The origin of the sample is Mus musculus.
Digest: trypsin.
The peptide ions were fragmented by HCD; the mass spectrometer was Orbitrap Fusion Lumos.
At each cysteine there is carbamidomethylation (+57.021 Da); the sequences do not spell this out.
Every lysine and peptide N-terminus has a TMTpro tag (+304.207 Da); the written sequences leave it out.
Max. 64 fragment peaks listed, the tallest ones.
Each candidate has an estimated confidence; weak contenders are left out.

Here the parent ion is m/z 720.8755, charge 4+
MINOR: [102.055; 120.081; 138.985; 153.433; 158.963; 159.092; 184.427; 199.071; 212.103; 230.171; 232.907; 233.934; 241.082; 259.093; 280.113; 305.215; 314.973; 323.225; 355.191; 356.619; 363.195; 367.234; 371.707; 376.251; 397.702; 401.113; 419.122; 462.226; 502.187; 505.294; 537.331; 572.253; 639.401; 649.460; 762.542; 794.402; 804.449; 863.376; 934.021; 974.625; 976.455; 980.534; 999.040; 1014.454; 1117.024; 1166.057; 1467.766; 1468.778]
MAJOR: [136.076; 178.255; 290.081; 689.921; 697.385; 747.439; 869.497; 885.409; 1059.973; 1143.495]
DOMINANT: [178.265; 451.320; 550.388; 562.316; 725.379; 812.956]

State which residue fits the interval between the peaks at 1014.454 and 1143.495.
Difference 129.041, in line with glutamate (E) (residue mass 129.043).

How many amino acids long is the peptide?
19 residues long.

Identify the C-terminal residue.
Lysine, i.e. K.

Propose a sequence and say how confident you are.
AEGYCEELMDTFRPDIVVK (confidence 99%)

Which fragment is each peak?
102.06 -> imm(E), 120.08 -> imm(F), 136.08 -> imm(Y), 241.08 -> internal EE-H2O, 259.09 -> internal EE, 290.08 -> internal CE, 305.22 -> cleaved tag, 376.25 -> b1, 401.11 -> internal CEE-H2O, 419.12 -> internal CEE, 451.32 -> y1, 505.29 -> b2, 550.39 -> y2, 562.32 -> b3, 639.40 -> y8 2+, 649.46 -> y3, 689.92 -> y9 2+, 697.39 -> a4, 725.38 -> b4, 747.44 -> y10 2+, 762.54 -> y4, 804.45 -> y11-NH3 2+, 812.96 -> y11 2+, 869.50 -> y12 2+, 885.41 -> b5, 934.02 -> y13 2+, 974.63 -> y6, 1014.45 -> b6, 1059.97 -> b15 2+, 1143.50 -> b7, 1166.06 -> b17 2+